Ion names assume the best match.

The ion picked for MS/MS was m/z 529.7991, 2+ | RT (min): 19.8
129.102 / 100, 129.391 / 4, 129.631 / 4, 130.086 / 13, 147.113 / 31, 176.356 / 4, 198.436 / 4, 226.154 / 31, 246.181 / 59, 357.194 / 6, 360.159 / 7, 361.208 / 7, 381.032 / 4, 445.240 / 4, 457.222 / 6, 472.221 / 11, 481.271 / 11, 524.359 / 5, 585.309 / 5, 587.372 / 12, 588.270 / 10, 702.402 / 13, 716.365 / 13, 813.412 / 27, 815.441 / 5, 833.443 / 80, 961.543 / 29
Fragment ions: y1 +K (147.113), y2 +V (246.181), y3 +D (361.208), y5 +IL (587.372), y6 +D (702.402), y7 +M (833.443), y8 +K (961.543), y8^2 (481.271), b2 +PK (226.154), b3 +M (357.194), b4 +D (472.221), b5 +I (585.309), b7 +LD (813.412), y1-H2O (129.102), y1-NH3 (130.086), int MDI (360.159)
Best match: PKMDILDVK (firm)
Formula: C47H83N11O14S
Monoisotopic mass: 1057.5842 Da
Explained intensity: 87%
Cleavages seen: 8 of 8
Protein match: Large ribosomal subunit protein uL4 (rplD, A0A4P9C855)
Taxon: Eubacterium maltosivorans
Measured neutral mass: 1057.584 Da
Order taken from the database: none

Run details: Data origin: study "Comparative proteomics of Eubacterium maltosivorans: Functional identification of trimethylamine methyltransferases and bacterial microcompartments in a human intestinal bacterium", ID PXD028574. Origin (species): Eubacterium maltosivorans. Sample conditions: material: cells; medium: basal medium with 2.5 g/L peptone and 2.5 g/L yeast extract; time: late exponential phase. The proteins underwent trypsin digestion. Mass spectrometer Orbitrap Exploris 480, fragmentation HCD.